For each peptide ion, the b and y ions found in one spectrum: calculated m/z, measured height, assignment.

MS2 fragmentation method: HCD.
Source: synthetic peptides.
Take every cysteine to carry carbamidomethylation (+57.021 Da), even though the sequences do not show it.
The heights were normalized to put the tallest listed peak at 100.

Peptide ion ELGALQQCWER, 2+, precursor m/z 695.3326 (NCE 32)
-----
	175.119, 30 y1
	243.134, 14 b2
	300.155, 19 b3
	304.162, 17 y2
	371.193, 18 b4
	453.698, 4 y6²⁺
	484.277, 4 b5
	490.241, 22 y3
	510.240, 7 y7²⁺
	574.269, 1 y9²⁺
	650.271, 44 y4
	778.330, 76 y5
	906.389, 100 y6
	1019.473, 62 y7
	1090.510, 13 y8
	1147.531, 65 y9
-----

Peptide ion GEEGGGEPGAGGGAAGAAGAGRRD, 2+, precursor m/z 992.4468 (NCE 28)
-----
	187.071, 2 b2
	290.146, 2 y2
	430.157, 1 b5
	572.284, 1 y14²⁺
	607.803, 2 y15²⁺
	616.221, 5 b7
	684.840, 100 y17²⁺
	749.361, 3 y18²⁺
	770.295, 1 b9
	777.872, 4 y19²⁺
	806.383, 3 y20²⁺
	830.423, 2 y9
	834.893, 43 y21²⁺
	841.332, 3 b10
	898.354, 2 b11
	899.415, 41 y22²⁺
	925.928, 16 b23²⁺
	963.936, 1 y23²⁺
	1083.434, 1 b14
	1143.561, 1 y14
	1154.471, 1 b15
	1368.673, 3 y17
-----

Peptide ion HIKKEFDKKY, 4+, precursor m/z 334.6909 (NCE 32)
-----
	182.081, 62 y1
	219.639, 21 y3²⁺
	251.150, 100 b2
	254.174, 38 b4²⁺
	310.176, 82 y2
	318.695, 23 b5²⁺
	350.687, 13 y5²⁺
	379.245, 13 b3
	385.561, 23 b9³⁺
	392.229, 33 b6²⁺
	400.233, 10 y9³⁺
	415.208, 10 y6²⁺
	438.271, 18 y3
	449.743, 31 b7²⁺
	513.790, 13 b8²⁺
	543.303, 5 y8²⁺
	553.298, 15 y4
-----

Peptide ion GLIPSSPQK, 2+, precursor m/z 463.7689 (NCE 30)
-----
	147.113, 2 y1
	171.113, 13 b2
	284.197, 5 b3
	322.174, 31 y6²⁺
	372.224, 16 y3
	378.716, 3 y7²⁺
	459.256, 7 y4
	546.288, 9 y5
	643.341, 100 y6
	756.425, 5 y7
-----

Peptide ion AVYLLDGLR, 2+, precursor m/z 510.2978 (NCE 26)
-----
	171.113, 30 b2
	175.119, 4 y1
	288.203, 2 y2
	334.176, 41 b3
	343.713, 1 y6²⁺
	345.224, 13 y3
	425.245, 27 y7²⁺
	447.260, 14 b4
	460.251, 49 y4
	474.779, 2 y8²⁺
	560.344, 5 b5
	573.336, 94 y5
	686.420, 47 y6
	849.483, 100 y7
-----

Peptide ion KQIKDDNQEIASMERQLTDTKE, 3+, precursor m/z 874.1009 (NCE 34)
-----
	148.060, 20 y1
	257.161, 35 b2
	276.155, 100 y2
	370.245, 75 b3
	377.203, 90 y3
	421.722, 5 b7²⁺
	485.751, 10 b8²⁺
	492.230, 15 y4
	498.340, 15 b4
	550.273, 30 b9²⁺
	593.278, 20 y5
	606.815, 5 b10²⁺
	613.367, 10 b5
	728.394, 20 b6
	761.383, 5 y13²⁺
	842.437, 10 b7
	893.941, 5 b15²⁺
	946.955, 5 y16²⁺
	957.971, 5 b16²⁺
	970.495, 5 b8
	990.521, 5 y8
	1014.513, 10 b17²⁺
	1061.981, 10 y18²⁺
	1065.036, 5 b18²⁺
	1099.538, 15 b9
	1119.564, 10 y9
	1122.550, 35 b19²⁺
	1126.029, 15 y19²⁺
	1173.074, 10 b20²⁺
	1182.571, 15 y20²⁺
	1337.637, 10 y11
	1408.674, 5 y12
-----

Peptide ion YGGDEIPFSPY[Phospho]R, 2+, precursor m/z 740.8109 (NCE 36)
-----
	175.119, 21 y1
	221.092, 6 b2
	278.114, 2 b3
	393.140, 8 b4
	515.201, 10 y3
	522.183, 6 b5
	602.233, 10 y4
	749.302, 6 y5
	846.355, 100 y6
	959.439, 5 y7
	1260.530, 2 y10
	1317.551, 1 y11
-----

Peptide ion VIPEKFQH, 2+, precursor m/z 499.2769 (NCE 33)
-----
	156.077, 90 y1
	213.160, 15 b2
	284.135, 5 y2
	393.201, 100 y6²⁺
	431.204, 11 y3
	449.743, 4 y7²⁺
	559.299, 21 y4
	688.341, 17 y5
	785.394, 74 y6
-----

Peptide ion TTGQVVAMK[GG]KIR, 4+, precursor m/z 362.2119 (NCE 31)
-----
	175.119, 21 y1
	203.103, 30 b2
	260.124, 3 b3
	288.203, 22 y2
	329.722, 20 y4²⁺
	388.183, 33 b4
	395.242, 38 y5²⁺
	396.241, 4 y9³⁺
	416.298, 42 y3
	430.760, 100 y6²⁺
	480.295, 28 y7²⁺
	487.251, 14 b5
	529.829, 4 y8²⁺
	593.858, 2 y9²⁺
	658.436, 52 y4
	789.476, 20 y5
	860.513, 20 y6
	959.582, 3 y7
-----

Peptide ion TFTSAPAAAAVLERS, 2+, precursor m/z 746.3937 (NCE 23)
-----
	249.123, 17 b2
	262.151, 2 y2
	350.171, 9 b3
	391.194, 3 y3
	437.203, 3 b4
	492.777, 16 y10²⁺
	504.278, 7 y4
	508.240, 20 b5
	528.296, 4 y11²⁺
	603.346, 4 y5
	622.336, 8 y13²⁺
	674.383, 6 y6
	693.872, 2 b14²⁺
	745.420, 7 y7
	747.367, 2 b8
	816.457, 4 y8
	887.495, 3 y9
	984.547, 100 y10
	1055.584, 7 y11
	1142.616, 9 y12
	1243.664, 10 y13
-----

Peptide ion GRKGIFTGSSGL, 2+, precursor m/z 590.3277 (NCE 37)
-----
	132.102, 95 y1
	189.123, 100 y2
	214.130, 12 b2
	276.155, 34 y3
	330.203, 5 b6²⁺
	342.225, 5 b3
	380.727, 7 b7²⁺
	399.246, 12 b4
	409.238, 12 b8²⁺
	420.209, 7 y5
	452.754, 11 b9²⁺
	496.270, 6 b10²⁺
	512.330, 52 b5
	521.257, 7 y6
	524.780, 6 b11²⁺
	659.399, 55 b6
	760.446, 27 b7
	817.468, 69 b8
	904.500, 34 b9
	991.532, 16 b10
	1048.553, 41 b11
-----

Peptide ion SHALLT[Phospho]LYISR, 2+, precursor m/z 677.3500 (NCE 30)
-----
	175.119, 4 y1
	225.098, 100 b2
	262.151, 9 y2
	296.135, 54 b3
	375.235, 11 y3
	409.219, 31 b4
	522.303, 14 b5
	538.298, 16 y4
	633.834, 7 y10²⁺
	651.382, 17 y5
	832.396, 7 y6
	945.481, 10 y7
	1058.565, 17 y8
	1092.549, 3 b9
	1129.602, 35 y9
-----